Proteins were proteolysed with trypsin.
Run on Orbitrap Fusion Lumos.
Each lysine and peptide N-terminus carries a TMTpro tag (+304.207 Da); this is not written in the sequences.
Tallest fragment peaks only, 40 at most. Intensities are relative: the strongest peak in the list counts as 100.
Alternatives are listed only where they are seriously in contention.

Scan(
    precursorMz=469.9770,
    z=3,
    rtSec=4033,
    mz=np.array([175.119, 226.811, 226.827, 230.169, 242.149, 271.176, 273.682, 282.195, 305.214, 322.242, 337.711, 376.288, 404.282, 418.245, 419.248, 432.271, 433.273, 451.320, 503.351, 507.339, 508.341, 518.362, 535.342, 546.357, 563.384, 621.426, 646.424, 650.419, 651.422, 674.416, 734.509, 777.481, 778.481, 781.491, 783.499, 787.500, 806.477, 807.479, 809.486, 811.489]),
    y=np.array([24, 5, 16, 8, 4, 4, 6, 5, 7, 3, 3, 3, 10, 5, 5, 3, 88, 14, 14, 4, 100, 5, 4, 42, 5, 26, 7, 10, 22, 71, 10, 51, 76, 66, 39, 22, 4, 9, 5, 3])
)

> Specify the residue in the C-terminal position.
K, lysine.

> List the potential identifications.
QLQLIGK, very high, 99%

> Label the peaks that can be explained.
- LQ internal, 242.149
- tag ion, 305.214
- b1+, 433.273
- y1+, 451.320
- y2+, 508.341
- a2+, 518.362
- b2+, 546.357
- y3+, 621.426
- a3+, 646.424
- b3+, 674.416
- y4+, 734.509
- b4+, 787.500